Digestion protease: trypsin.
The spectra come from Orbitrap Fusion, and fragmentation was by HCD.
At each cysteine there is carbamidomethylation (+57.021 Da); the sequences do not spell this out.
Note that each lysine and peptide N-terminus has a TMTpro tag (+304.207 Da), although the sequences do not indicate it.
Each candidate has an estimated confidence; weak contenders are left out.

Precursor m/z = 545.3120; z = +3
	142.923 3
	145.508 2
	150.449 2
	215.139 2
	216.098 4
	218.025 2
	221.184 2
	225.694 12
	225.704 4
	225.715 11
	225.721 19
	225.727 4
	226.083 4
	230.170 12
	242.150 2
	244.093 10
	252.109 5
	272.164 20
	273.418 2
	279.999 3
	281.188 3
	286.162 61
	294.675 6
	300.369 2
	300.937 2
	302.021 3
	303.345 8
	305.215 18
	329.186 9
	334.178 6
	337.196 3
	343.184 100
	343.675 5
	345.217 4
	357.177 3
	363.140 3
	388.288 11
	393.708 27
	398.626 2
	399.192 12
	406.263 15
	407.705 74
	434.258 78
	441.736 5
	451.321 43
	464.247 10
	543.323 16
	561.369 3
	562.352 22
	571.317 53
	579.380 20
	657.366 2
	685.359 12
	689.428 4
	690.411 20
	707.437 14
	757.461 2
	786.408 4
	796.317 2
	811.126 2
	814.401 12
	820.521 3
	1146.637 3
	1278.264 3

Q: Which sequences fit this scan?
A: EHNELQQK 99%

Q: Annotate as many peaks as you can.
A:
216.098	internal-NE-CO
226.083	internal-NE-H2O
242.150	internal-LQ
244.093	internal-NE
252.109	internal-HN
286.162	b2^2+
305.215	tag ion
334.178	b3-H2O^2+
343.184	b3^2+
357.177	internal-NEL
399.192	b4-NH3^2+
406.263	a1
407.705	b4^2+
434.258	b1
451.321	y1
464.247	b5^2+
543.323	a2
561.369	y2-H2O
562.352	y2-NH3
571.317	b2
579.380	y2
657.366	a3
685.359	b3
689.428	y3-H2O
690.411	y3-NH3
707.437	y3
786.408	a4
814.401	b4
820.521	y4

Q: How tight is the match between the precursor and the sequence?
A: Taking 545.3100 as the calculated m/z, the error equals +3.7 ppm.